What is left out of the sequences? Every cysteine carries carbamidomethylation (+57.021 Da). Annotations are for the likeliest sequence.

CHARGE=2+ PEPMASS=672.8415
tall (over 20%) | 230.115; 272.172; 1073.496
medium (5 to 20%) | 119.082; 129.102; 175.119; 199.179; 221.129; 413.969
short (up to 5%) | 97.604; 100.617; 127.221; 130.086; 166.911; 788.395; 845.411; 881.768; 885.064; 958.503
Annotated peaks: y1 +R at 175.119, y2 +P at 272.172, y7 at 788.395, y8 +G at 845.411, b9 at 958.503, b10 +D at 1073.496
Top candidate: KEELGVSSQDPR (90%)
Chemical formula: C55H93N17O22
Mass error: +0.3 ppm
Backbone bonds with an ion: 5 of 11
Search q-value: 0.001

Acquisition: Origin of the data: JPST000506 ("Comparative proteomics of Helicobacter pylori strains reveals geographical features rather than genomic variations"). Recorded for this sample: organism: Helicobacter pylori. Protease: trypsin.